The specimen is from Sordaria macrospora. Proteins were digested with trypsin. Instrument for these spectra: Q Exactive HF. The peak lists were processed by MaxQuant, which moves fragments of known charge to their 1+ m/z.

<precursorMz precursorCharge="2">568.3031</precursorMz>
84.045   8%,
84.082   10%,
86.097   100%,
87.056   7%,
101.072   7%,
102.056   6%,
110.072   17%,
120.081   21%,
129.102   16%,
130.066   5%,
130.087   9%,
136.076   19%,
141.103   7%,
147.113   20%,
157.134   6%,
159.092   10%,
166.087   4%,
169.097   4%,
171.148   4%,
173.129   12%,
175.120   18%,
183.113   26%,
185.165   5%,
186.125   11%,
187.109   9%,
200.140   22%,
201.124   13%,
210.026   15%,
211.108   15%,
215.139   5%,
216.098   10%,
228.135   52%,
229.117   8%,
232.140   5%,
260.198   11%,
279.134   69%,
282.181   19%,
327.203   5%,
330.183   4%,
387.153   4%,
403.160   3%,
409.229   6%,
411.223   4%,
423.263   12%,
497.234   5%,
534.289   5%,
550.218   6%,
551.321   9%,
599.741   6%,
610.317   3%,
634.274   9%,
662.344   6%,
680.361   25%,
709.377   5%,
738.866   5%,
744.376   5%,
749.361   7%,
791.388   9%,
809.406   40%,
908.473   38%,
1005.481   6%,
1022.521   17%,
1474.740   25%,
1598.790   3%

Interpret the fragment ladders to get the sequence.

Given a precursor m/z of 568.3031 and a charge of 2+, the neutral mass equals 1134.592 Da.

The y ions, taken from the C-terminus, build up from water plus a proton (19.018):
y1 147.113: +128.095 = K
y2 260.198: +113.085 = L/I
y3 423.263: +163.065 = Y
y4 551.321: +128.058 = Q
y5 680.361: +129.040 = E
y6 809.406: +129.045 = E
y7 908.473: +99.067 = V
y8 1022.521: +114.048 = N
MH+ - last y ion: 113.08 = L/I

Starting from a proton (1.007), the b series reads from the N-terminus:
b2 228.135: +227.128 = a gap that may be A + R, or L/I + N, or Q + V (this step gives no order)
b3 327.203: +99.068 = V

The matched peptide reads LNVEEQYLK and has a calculated mass of 1134.592 Da. The steps do not tell L from I, so the letters chosen there are not shown by the ladders.

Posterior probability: 0.99
Ions assigned:
- 86.097: immonium L/I
- 228.135: b2
- 809.406: y6
- 908.473: y7
- 680.361: y5
- 200.140: a2
- 147.113: y1
- 136.076: immonium Y
- 1022.521: y8
- 129.102: y1-H2O
- 211.108: b2-NH3
- 201.124: internal VE-CO
- 423.263: y3
- 260.198: y2
- 84.082: immonium K-NH3
- 130.087: y1-NH3
- 551.321: y4
- 791.388: y6-H2O
- 84.045: immonium E-H2O
- 229.117: internal VE
- 101.072: immonium Q
- 87.056: immonium N
- 102.056: immonium E
- 550.218: internal EEQY
- 534.289: y4-NH3
- 327.203: b3
- 387.153: internal EEQ